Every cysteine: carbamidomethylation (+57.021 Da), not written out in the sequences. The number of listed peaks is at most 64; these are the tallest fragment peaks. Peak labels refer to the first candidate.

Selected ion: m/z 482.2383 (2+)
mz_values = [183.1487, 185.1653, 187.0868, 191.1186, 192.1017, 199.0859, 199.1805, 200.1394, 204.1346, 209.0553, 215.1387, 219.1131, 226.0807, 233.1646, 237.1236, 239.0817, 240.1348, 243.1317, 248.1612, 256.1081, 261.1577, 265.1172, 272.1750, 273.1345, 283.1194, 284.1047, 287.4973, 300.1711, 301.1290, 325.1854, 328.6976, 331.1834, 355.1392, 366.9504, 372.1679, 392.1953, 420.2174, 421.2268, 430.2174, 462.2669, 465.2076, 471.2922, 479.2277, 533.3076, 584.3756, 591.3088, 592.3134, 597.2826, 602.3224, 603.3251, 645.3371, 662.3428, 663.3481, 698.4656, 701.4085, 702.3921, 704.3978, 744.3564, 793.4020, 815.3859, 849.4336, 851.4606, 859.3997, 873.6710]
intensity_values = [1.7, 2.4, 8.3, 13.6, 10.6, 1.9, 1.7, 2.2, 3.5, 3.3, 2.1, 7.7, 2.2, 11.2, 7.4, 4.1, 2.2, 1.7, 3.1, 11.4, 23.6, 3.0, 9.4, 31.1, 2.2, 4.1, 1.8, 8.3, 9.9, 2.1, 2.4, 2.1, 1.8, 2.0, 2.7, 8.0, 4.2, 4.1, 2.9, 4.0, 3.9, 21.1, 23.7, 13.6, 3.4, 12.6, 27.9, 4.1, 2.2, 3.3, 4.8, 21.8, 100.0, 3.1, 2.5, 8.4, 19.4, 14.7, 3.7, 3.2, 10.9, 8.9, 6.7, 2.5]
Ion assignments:
204.13	y2 +GK
261.16	y3 +G
392.20	y4 +M
479.23	y5 +S
592.31	y6 +L
663.35	y7 +A
849.43	y8 +W
301.13	b2 +NW
372.17	b3 +A
645.34	y7-H2O
283.12	b2-H2O
284.10	b2-NH3
355.14	b3-NH3
273.13	a2
Proposed peptide: NWALSMGGK (confidence 0.99)
Mods: none | Elemental formula: C42H66N12O12S | Calculated monoisotopic mass: 962.4644 Da | Matched intensity: 46% | Bond coverage: 7 of 8 | Source protein: E3 ubiquitin-protein ligase HUWE1 (HUWE1, Q7Z6Z7) | Observed mass: 962.462 Da

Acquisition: Organism(s): Homo sapiens. Recorded for this sample: run type: fraction series; material: cell lysate tryptic digest; method: 2D SCX-RP UHPLC-MS/MS, long gradients; fraction: SCX 20 mM salt step. The fragments were produced by HCD.